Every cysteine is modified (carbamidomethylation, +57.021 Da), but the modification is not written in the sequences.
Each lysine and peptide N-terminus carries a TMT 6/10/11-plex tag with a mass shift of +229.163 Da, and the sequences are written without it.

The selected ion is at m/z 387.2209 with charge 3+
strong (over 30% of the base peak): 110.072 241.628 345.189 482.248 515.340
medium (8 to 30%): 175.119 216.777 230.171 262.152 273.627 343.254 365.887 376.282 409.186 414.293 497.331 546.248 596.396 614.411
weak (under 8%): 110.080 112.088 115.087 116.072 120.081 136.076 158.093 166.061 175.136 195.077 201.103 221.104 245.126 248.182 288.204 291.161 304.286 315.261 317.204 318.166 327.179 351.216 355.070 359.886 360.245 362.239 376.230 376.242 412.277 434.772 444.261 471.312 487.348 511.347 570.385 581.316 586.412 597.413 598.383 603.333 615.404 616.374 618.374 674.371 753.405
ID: LATVHM[+15.9949]SR 0.99
Chemical formula: C46[13C]4H87N14[15N]O14S | Theoretical neutral mass: 1158.6382 Da | Error: +2.3 ppm | Intensity explained: 78% | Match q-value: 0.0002 | Protein match: CLPTM1 regulator of GABA type A receptor forward trafficking (Clptm1, A0ABK0M049) | Residues: 208-215 | Species: Rattus norvegicus | Precursor neutral mass: 1158.641 Da | Order not shown by the fragments: none
Matched peaks:
- imm. H, 110.072
- b3, 515.340
- y3-64, 345.189
- y4-64^2, 241.628
- y4-64, 482.248
- y1, 175.119
- b4, 614.411
- parent-64^3, 365.887
- b2, 414.293
- tag ion, 230.171
- b3-18, 497.331
- y2, 262.152
- y3, 409.186
- b1, 343.254
- y4^2, 273.627
- y4, 546.248
- b4-18, 596.396
- a4, 586.412
- y1-17, 158.093
- imm. R-17, 112.088
- y2-17, 245.126
- a3, 487.348
- a1, 315.261
- y5-64, 581.316
- y7-64, 753.405
- b5^2, 376.242

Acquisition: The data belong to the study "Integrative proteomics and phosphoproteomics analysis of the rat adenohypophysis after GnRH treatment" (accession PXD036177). The sample was taken from Rattus norvegicus. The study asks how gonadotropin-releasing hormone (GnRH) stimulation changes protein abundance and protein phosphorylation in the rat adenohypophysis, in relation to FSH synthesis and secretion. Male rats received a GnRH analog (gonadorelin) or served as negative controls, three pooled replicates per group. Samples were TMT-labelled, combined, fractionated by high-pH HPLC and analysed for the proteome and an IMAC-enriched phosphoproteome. Recorded for this sample: material: adenohypophysis; multiplexed conditions: negative control and GnRH (gonadorelin) treated. The digesting enzyme was trypsin. Which instrument and fragmentation? Q Exactive HF and HCD.